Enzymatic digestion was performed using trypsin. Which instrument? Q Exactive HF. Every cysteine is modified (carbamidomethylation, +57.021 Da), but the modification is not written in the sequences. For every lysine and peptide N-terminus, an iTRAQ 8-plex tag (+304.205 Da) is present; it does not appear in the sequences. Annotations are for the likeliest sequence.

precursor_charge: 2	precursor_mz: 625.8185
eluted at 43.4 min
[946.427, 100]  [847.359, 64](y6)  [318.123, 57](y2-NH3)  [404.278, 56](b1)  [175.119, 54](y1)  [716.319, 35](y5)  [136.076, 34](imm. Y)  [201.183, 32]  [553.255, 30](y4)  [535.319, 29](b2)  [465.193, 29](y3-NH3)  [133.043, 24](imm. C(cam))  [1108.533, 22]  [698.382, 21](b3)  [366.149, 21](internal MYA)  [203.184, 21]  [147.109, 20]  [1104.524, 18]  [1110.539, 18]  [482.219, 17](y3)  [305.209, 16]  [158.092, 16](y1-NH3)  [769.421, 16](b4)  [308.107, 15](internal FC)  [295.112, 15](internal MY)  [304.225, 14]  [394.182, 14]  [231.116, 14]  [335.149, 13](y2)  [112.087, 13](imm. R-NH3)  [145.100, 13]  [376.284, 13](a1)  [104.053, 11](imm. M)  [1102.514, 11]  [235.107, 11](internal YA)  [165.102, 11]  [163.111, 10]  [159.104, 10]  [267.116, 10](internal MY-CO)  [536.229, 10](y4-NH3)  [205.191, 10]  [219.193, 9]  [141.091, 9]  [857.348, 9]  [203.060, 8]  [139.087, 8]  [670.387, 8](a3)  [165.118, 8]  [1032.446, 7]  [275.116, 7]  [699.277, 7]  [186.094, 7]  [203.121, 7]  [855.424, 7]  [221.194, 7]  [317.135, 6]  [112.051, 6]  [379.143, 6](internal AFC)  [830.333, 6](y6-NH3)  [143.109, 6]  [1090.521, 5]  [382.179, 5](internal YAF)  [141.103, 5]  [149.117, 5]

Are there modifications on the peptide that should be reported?
None.

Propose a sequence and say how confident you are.
VMYAFCR
Confidence: very high, 99%

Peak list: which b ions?
b1, b2, b3 and b4.